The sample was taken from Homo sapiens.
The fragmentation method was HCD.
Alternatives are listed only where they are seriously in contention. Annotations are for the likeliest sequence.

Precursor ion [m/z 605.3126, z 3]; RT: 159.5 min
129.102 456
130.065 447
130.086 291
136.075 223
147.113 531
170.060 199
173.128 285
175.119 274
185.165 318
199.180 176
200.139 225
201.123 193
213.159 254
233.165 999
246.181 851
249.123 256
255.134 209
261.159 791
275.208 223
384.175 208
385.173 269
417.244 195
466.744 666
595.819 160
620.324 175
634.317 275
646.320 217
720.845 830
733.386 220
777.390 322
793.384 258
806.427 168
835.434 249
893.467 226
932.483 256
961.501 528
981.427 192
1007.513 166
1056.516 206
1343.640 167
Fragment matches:
y1-H2O: 129.102
y1-NH3: 130.086
Imm-Y: 136.075
y1: 147.113
a2: 233.165
b2: 261.159
y2: 275.208
internal-PSAE: 385.173
y5: 620.324
y13++: 720.845
y14++: 777.390
y7: 806.427
y8: 893.467
y9: 1056.516
y12: 1343.640
First choice: FLLPSAEYSSVETDKK [secure]
Mods: none; Matched intensity: 45%; Bonds covered: 9 of 15; Protein match: Ral GTPase-activating protein subunit alpha-2 (RALGAPA2, Q2PPJ7); Protein positions: 1239-1254; Taxon: Homo sapiens; Measured neutral mass: 1812.916 Da; Residues the ladder does not order: F1-L2, S5-E7, S10-V11, E12-D14